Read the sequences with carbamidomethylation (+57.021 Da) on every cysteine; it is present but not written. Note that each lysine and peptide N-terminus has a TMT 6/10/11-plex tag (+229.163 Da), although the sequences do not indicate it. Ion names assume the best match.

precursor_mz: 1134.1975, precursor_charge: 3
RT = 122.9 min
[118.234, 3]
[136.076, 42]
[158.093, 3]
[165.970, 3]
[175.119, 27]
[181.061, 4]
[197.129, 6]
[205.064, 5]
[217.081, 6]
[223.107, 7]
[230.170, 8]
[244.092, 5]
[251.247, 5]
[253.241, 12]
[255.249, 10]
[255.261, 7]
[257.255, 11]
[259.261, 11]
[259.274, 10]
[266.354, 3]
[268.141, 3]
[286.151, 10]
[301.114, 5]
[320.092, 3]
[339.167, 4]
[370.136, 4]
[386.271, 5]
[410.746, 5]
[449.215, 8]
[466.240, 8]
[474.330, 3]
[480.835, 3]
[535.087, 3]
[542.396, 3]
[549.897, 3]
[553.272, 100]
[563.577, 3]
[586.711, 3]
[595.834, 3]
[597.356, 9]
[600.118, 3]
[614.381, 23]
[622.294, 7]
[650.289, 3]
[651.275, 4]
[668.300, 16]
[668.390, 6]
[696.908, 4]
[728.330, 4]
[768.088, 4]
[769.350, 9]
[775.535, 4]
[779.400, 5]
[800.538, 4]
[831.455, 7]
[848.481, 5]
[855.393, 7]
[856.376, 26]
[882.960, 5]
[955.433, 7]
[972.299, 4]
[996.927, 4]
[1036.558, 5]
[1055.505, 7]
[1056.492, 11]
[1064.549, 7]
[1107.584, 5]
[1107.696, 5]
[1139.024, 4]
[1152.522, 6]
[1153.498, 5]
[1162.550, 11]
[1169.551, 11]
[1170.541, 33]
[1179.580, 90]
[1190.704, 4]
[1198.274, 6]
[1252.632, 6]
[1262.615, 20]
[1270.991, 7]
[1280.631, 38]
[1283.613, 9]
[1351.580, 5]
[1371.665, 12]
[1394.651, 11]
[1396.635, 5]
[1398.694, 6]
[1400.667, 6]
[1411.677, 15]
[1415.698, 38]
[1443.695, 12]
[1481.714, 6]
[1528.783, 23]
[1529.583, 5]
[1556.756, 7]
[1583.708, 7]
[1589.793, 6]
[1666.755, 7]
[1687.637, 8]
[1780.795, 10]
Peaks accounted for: Y immonium = 136.076, y1-NH3 = 158.093, y1 = 175.119, internal M[Oxidation]G = 205.064, internal SE = 217.081, intact tag = 230.170, internal DQ = 244.092, y2-NH3 = 286.151, internal GDQ = 301.114, internal M[Oxidation]GD = 320.092, b1 = 386.271, y3-NH3 = 449.215, y3 = 466.240, y4 = 553.272, b3-NH3 = 597.356, b3 = 614.381, y5-H2O = 650.289, y5-NH3 = 651.275, y5 = 668.300, b4-NH3 = 668.390, y6 = 769.350, b5-NH3 = 831.455, b5 = 848.481, y7 = 856.376, a7 = 1036.558, y9 = 1056.492, b7 = 1064.549, y10-H2O = 1152.522, y10-NH3 = 1153.498, b8-NH3 = 1162.550, y10 = 1170.541, b8 = 1179.580, a9 = 1252.632, b9-H2O = 1262.615, b9 = 1280.631, y11 = 1283.613, y12-NH3 = 1394.651, y12 = 1411.677, a10 = 1415.698, b10 = 1443.695, y15-CH4SO = 1666.755, y16-CH4SO = 1780.795
Assignment: RLDAYSEDTYINM[Oxidation]GDQLNSISTN[Deamidated]SYQR (confidence 99%)
Calculated monoisotopic mass: 3399.5728 Da | Cleavages seen: 17 of 26 | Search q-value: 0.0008

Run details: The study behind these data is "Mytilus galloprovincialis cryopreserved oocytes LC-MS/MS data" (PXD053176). The sample under study is from Mytilus galloprovincialis. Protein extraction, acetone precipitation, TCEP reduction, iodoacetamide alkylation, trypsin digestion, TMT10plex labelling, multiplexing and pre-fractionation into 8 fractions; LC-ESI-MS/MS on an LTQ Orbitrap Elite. Sample details: material: oocytes; multiplexed conditions: seawater control, DMSO 1.5 M, ethylene glycol 1.5 M, each cryoprotectant with flash freezing or monitored slow freezing; fraction: 3. The protease here was trypsin. Note that the instrument was LTQ Orbitrap Elite.